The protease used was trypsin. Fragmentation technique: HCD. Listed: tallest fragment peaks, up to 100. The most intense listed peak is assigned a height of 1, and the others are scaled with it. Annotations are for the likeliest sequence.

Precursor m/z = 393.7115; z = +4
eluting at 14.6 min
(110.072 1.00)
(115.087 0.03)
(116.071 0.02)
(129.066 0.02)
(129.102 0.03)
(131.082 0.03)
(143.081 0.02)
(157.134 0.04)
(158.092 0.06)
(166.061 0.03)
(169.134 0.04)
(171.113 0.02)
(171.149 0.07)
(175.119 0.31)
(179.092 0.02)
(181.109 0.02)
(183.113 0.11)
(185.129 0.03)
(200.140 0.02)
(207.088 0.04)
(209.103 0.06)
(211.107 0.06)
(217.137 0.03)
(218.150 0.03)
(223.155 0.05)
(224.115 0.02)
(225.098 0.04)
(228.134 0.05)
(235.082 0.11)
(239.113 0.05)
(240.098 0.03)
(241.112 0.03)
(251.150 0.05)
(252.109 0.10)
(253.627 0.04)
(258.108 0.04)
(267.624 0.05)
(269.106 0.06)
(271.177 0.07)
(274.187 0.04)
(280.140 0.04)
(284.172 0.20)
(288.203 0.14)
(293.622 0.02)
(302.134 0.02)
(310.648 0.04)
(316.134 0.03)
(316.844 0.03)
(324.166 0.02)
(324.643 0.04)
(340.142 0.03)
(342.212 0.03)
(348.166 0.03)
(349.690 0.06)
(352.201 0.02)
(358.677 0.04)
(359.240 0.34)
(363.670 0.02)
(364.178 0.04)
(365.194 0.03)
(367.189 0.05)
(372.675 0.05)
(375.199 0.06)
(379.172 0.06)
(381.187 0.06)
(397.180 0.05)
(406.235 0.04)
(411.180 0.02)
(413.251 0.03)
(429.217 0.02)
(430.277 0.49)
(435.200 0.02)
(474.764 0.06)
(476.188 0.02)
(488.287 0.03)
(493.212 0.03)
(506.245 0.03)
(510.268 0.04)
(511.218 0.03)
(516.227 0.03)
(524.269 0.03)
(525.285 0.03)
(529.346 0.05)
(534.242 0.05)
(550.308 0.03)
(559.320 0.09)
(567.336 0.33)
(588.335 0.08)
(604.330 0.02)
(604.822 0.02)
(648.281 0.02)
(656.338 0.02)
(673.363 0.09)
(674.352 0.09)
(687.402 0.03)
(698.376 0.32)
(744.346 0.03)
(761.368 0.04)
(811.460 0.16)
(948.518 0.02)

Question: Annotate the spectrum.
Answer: 110.072 [imm(H)]; 115.087 [int AA-CO]; 143.081 [int AA]; 157.134 [int AL-CO]; 158.092 [y1-NH3]; 175.119 [y1]; 181.109 [int HA-CO]; 185.129 [int AL]; 200.140 [a2]; 207.088 [int HS-H2O]; 209.103 [int HA]; 211.107 [b2-NH3]; 223.155 [int HL-CO]; 224.115 [int NH-CO]; 225.098 [int HS]; 228.134 [b2]; 239.113 [int TH]; 241.112 [int MH-CO]; 251.150 [int HL]; 252.109 [int NH]; 269.106 [int MH]; 271.177 [y2-NH3]; 280.140 [int HAA]; 284.172 [y5^2]; 288.203 [y2]; 316.844 [y8^3]; 340.142 [int MHA]; 342.212 [y3-NH3]; 348.166 [b3-NH3]; 349.690 [y6^2]; 359.240 [y3]; 365.194 [b3]; 372.675 [b7-NH3^2]; 381.187 [b7^2]; 397.180 [int HSAT]; 406.235 [y7^2]; 411.180 [int MHAA]; 413.251 [y4-NH3]; 429.217 [b8-NH3^2]; 430.277 [y4]; 435.200 [b4-NH3]; 474.764 [y8^2]; 525.285 [y9^2]; 550.308 [y5-NH3]; 567.336 [y5]; 698.376 [y6]; 744.346 [b7-NH3]; 761.368 [b7]; 811.460 [y7]; 948.518 [y8]

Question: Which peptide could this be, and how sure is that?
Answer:
* LNHSATHLMHAALR - 0.99

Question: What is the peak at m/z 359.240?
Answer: Peak m/z 359.240 -> y3: the last 3 residues (ALR), charge 1+.

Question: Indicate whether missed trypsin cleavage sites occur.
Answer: No missed sites.

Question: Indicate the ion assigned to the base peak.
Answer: mz=110.072; ion=imm(H); description=the immonium ion of histidine

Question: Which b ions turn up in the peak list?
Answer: b2, b3 and b7.